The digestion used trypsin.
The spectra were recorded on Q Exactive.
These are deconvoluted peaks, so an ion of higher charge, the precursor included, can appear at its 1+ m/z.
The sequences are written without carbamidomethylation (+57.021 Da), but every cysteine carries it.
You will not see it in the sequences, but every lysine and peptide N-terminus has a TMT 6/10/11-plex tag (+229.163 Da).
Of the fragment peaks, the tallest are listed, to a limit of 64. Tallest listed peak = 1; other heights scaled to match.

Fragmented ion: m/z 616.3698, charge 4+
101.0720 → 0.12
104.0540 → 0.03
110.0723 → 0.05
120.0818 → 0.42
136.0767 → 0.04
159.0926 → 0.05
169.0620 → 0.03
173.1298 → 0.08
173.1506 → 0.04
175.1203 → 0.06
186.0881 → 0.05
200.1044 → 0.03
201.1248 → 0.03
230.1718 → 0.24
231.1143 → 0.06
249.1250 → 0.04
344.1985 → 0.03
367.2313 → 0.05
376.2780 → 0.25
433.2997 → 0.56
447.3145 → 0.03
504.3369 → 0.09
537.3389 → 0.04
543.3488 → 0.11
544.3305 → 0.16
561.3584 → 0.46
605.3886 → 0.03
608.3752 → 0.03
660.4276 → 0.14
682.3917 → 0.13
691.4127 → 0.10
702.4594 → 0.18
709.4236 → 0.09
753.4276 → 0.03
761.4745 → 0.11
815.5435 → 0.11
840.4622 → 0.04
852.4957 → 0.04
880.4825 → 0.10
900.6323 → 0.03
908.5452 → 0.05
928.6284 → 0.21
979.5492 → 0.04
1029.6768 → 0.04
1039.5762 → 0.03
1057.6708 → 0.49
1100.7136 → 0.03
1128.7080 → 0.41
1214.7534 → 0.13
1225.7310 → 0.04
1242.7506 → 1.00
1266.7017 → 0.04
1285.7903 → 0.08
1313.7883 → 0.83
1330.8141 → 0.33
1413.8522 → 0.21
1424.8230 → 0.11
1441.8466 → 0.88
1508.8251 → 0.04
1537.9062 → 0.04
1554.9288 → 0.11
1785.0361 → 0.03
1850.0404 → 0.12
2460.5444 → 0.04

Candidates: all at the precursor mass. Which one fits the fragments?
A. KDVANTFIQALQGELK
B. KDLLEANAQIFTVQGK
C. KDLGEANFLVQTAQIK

B.

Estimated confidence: 99%
Peak labels:
1242.7506,b7
1441.8466,b9
1313.7883,b8
433.2997,y2
1057.6708,b5
561.3584,y3
120.0818,imm(F)
1128.7080,b6
376.2780,y1
230.1718,intact tag
928.6284,b4
1413.8522,a9
702.4594,b2
544.3305,y3-17
660.4276,y4
1214.7534,a7
101.0720,imm(Q)
1424.8230,b9-17
1554.9288,b10
543.3488,y3-18
761.4745,y5
815.5435,b3
173.1298,internal TV-28
1285.7903,a8
231.1143,internal FT-18
908.5452,y6
186.0881,internal AN
1225.7310,b7-17
1029.6768,a5
1537.9062,b10-17
249.1250,internal FT
1100.7136,a6
1785.0361,b12-18
200.1044,internal AQ
900.6323,a4
201.1248,internal TV